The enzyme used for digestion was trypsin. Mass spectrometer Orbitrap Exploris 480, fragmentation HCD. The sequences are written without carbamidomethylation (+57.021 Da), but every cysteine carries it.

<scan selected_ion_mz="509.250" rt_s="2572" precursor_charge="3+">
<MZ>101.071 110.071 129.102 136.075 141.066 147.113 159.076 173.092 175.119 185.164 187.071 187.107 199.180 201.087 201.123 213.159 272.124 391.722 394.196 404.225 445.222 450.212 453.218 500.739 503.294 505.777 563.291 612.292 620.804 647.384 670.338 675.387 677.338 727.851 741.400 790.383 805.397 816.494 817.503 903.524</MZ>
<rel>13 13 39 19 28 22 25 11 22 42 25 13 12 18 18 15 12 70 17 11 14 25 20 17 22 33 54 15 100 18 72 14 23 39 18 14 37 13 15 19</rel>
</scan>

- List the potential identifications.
  ADVDDIDHLSNRR
Confidence: 0.99

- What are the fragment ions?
  immonium H	110.071
a2	159.076
y1	175.119
b2	187.071
int LS	201.123
y6^2	391.722
y8^2	505.777
y9^2	563.291
y10-NH3^2	612.292
y10^2	620.804
y11^2	670.338
y12^2	727.851